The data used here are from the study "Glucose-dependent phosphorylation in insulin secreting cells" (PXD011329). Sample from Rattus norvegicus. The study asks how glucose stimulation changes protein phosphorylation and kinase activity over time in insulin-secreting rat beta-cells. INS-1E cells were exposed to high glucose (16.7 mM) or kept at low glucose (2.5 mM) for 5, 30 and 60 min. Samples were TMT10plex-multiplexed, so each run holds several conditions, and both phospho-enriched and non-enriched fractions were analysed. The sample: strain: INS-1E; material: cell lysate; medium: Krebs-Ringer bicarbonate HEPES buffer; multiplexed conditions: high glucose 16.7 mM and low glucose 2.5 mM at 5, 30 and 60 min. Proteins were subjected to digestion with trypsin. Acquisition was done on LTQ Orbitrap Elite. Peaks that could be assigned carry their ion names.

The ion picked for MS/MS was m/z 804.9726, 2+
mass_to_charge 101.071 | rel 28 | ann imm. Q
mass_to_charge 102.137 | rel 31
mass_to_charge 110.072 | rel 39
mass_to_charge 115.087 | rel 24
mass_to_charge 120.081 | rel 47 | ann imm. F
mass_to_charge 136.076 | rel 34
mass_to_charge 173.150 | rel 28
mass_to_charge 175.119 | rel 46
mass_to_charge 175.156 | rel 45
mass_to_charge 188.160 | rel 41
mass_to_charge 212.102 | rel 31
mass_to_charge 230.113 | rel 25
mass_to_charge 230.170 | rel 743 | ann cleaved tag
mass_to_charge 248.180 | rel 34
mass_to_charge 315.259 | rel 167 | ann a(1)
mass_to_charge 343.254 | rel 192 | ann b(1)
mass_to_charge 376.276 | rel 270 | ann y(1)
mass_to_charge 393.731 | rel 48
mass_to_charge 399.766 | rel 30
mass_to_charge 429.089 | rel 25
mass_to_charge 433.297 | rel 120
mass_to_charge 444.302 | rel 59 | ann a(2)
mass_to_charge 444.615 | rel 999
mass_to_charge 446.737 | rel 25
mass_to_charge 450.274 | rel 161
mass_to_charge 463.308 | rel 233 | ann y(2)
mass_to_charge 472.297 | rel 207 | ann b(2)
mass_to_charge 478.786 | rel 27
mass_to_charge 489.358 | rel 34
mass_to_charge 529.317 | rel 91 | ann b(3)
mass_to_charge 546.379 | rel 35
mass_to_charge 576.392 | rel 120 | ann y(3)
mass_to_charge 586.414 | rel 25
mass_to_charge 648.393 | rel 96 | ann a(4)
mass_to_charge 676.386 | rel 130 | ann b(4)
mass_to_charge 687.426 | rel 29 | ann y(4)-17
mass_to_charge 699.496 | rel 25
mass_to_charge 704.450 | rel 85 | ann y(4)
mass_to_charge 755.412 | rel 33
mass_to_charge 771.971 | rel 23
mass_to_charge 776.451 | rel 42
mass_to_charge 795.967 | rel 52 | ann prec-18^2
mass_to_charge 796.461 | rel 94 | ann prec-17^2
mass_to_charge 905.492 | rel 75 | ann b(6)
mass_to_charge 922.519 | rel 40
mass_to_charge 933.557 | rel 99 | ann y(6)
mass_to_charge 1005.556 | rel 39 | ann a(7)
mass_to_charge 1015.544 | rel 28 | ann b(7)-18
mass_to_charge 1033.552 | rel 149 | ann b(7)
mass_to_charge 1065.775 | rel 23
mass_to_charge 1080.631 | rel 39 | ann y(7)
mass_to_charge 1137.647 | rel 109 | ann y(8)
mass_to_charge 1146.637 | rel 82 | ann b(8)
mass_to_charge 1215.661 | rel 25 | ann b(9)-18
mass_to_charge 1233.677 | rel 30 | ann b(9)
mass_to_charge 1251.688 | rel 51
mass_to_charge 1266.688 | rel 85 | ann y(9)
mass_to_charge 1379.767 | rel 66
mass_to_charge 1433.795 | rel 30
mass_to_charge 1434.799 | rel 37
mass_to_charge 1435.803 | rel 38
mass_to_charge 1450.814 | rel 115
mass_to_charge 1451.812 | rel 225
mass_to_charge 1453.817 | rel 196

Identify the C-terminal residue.
Lysine, symbol K.

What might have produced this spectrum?
[TMT6plex]-LEGFQTQISK[TMT6plex] (very strong)

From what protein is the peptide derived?
Proteasome activator complex subunit 1 (Psme1, Q63797), residues 167 to 176 (not unique: other genes encoding it, 2).

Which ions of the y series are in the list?
y1, y2, y3, y4, y6, y7, y8 and y9.